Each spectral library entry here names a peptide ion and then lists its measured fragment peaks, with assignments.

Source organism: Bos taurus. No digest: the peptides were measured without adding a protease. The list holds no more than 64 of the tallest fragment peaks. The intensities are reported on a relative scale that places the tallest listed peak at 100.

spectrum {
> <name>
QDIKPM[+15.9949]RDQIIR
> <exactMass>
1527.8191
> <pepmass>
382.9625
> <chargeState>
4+
 m/z (Th) intensity assignment
=============================
  104.070         1
  110.071         1
  120.080         3
  122.080         3
  129.102        31
  130.049         3
  134.080         2
  149.040         1
  149.072         2
  175.118         6        y1
  177.032         3
  181.060         4
  199.070         2
  201.122         4
  211.081         2
  226.081         6    b2-H2O
  227.065         2    b2-NH3
  250.106         2
  262.106         1
  268.117         1
  271.175         1    y2-NH3
  288.202         7        y2
  331.042         1
  339.164         2    b3-H2O
  364.546         2
  365.191         1
  386.216         1
  391.555         2      y9^3
  391.891         3
  401.284         2        y3
  414.230         1
  429.248         2     y10^3
  460.086         3
  470.275         2
  474.756         1
  477.270         3
  483.270         3
  491.284         2
  506.830         1
  514.271         2  y8-NH3^2
  529.343         5        y4
  581.160         1
  607.369         1
  626.732         1
  644.363         1        y5
  693.365         1
  728.308         1
  779.807         1
  800.467         5        y6
  806.446         1
  866.479         1
  883.507         9  y7-CH4SO
  947.502         4        y7
  963.531         7
  980.558       100  y8-CH4SO
 1022.614         2
 1022.723         2
 1044.556        51        y8
 1091.628         3
 1108.651        13  y9-CH4SO
 1172.653         6        y9
 1183.096         1
 1446.811         5
 1510.809         7
}
Posterior probability: 0.99

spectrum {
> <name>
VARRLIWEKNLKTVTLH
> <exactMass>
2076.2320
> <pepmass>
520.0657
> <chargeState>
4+
 m/z (Th) intensity assignment
=============================
  110.071         2    imm(H)
  129.102         3
  156.076         7        y1
  370.207         1        y3
  469.276         1        y4
  570.320         4        y5
  698.417         2        y6
 1024.608         2        b8
 1152.695         3        b9
 1248.721         2   b10-H2O
 1266.740         7       b10
 1351.829        10       a11
 1362.800         2   b11-NH3
 1379.823         6       b11
 1396.844         1
 1490.886         3   b12-NH3
 1507.919        19       b12
 1572.943         2
 1608.968         5       b13
 1708.031         2       b14
 1791.073         3   b15-H2O
 1809.083         5       b15
 1877.148         2
 1894.169         4       a16
 1904.153         5   b16-H2O
 1922.163        13       b16
 2033.209         2
 2059.217        12
 2061.218         3
 2077.231       100 precursor
}
Posterior probability: 0.99

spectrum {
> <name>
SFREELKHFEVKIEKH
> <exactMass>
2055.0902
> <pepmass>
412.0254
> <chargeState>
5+
 m/z (Th) intensity assignment
=============================
  104.070         3
  110.071        21    imm(H)
  120.080        18    imm(F)
  122.081         4
  129.102        45
  136.075         3
  156.076        39        y1
  207.112        22      y3^2
  228.171         2   int(VK)
  231.123        10
  240.134         5
  277.118         3   int(FE)
  284.170         4        y2
  285.134         3   int(HF)
  371.229         3  int(ELK)
  395.202         3    y3-H2O
  520.252         3        b4
  526.298        19        y4
  562.262         8 int(FREE)
  569.822         3
  595.314         3
  600.306         2
  611.673         4
  641.342         2
  649.292         3        b5
  649.838         2
  654.394        12        y5
  656.371         2
  675.347         4
  685.391         3
  692.374         4
  701.858         3     b11^2
  753.460        15        y6
  775.418         5
  803.435         6
  864.493         5    y7-H2O
  883.465         3
  890.472         2        b7
  912.501         7
  922.487        15
 1009.519        11    b8-H2O
 1025.553         7
 1027.532         6        b8
 1029.571        18        y8
 1069.545         4
 1088.568         4
 1166.630        36        y9
 1216.603        15
 1235.259         5
 1287.679         4
 1303.646         6       b10
 1315.675        17
 1407.804         9       y11
 1443.772         6
 1518.835         5   y12-H2O
 1667.925         6
 1803.978         6   y14-H2O
 1813.994        16
 1821.984        35       y14
 1951.047        20   y15-H2O
 1969.058       100       y15
 2038.071        16
 2056.099        47 precursor
 2056.404         7
}
Posterior probability: 0.99

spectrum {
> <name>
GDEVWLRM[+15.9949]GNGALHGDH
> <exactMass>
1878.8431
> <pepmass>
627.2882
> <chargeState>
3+
 m/z (Th) intensity assignment
=============================
  102.055         6    imm(E)
  110.071         8    imm(H)
  120.080        12
  127.050         5  y2-H2O^2
  129.102        39
  130.049         2
  136.075         9
  145.060         3        a2
  156.076         5        y1
  169.097         2
  173.055        15        b2
  178.154         4
  186.123         4
  201.123         3
  240.133         3
  271.102         2        y2
  283.143         3
  302.097        25        b3
  310.113         3    y3-H2O
  328.124         9        y3
  355.159         2
  373.171         2        a4
  401.164         5        b4
  465.182         8        y4
  497.433         3
  513.891         2
  552.797         2
  564.267         2
  570.273         4
  578.264         3        y5
  579.360         3
  616.756         4
  624.861         4
  650.526         4
  676.010         4
  708.849         4
  731.837         8 y13-NH3^2
  781.341         4
  790.624         3
  795.638         3
  799.224         3
  800.078         2
  801.114         3
  811.908         2
  812.071         2
  822.405         3 y15-CH4SO^2
  841.088         3
  845.892         3 y15-NH3^2
  849.455         3
  854.400         6     y15^2
  877.396         3        y9
  987.666         2
 1021.551         3
 1180.524        10       y11
 1229.609         8 y12-CH4SO
 1293.613        29       y12
 1415.688        43 y13-CH4SO
 1479.684       100       y13
 1514.758        10 y14-CH4SO
 1569.792         9
 1578.755        23       y14
 1688.050         3
 1688.406         4
 1732.838         8
}
Posterior probability: 0.99